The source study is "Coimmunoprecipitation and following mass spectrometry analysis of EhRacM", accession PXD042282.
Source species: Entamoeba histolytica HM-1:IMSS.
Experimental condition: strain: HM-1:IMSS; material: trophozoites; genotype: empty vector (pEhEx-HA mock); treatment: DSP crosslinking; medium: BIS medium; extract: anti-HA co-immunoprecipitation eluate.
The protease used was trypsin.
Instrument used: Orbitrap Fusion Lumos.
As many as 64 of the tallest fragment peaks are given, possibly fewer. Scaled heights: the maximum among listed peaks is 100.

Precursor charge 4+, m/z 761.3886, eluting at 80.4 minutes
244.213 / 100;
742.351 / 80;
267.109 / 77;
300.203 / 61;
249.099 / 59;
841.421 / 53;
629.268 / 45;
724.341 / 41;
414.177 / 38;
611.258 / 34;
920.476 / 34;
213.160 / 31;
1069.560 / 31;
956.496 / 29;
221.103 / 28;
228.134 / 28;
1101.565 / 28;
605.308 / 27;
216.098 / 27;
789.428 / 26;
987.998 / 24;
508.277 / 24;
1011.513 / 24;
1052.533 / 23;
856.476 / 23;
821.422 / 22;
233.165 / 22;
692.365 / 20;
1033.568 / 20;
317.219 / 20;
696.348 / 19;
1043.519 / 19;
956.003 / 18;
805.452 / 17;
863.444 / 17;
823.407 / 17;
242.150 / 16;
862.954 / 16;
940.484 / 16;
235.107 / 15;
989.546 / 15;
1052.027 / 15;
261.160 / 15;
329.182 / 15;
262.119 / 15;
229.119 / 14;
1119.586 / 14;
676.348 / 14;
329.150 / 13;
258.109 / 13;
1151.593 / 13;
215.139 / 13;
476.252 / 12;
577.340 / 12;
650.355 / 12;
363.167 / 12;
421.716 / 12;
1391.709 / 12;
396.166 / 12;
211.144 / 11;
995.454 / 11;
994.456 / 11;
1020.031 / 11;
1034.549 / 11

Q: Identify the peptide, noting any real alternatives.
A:
1. EHFTNIVVQSVM[+15.9949]HLDDKLDIDM[+15.9949]IGIK | very strong

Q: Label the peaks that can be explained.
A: 213.160 internal-IV; 216.098 internal-TN; 228.134 internal-NI; 229.119 internal-LD; 249.099 b2-H2O; 267.109 b2; 317.219 y3; 329.182 internal-TNI; 363.167 b6-NH3^2; 396.166 b3-H2O; 414.177 b3; 476.252 internal-FTNI; 508.277 y9-H2O^2; 577.340 y5; 611.258 b5-H2O; 629.268 b5; 692.365 y6; 724.341 b6-H2O; 742.351 b6; 805.452 y7; 823.407 b7-H2O; 841.421 b7; 856.476 y8-CH4SO; 920.476 y8; 940.484 b8; 956.003 y17-CH4SO^2; 987.998 y17^2; 1020.031 y18-CH4SO^2; 1033.568 y9; 1043.519 y18-NH3^2; 1052.027 y18^2; 1052.533 y18^2 iso1; 1069.560 y19-CH4SO^2; 1101.565 y19^2; 1391.709 y12

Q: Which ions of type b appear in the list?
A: b2, b3, b5, b6, b7 and b8.

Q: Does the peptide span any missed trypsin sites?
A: Yes, 1: after K17.

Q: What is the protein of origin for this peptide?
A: T-complex protein 1 subunit eta (EHI_083260, C4M759), residues 172 to 197 (shared; other genes: 1).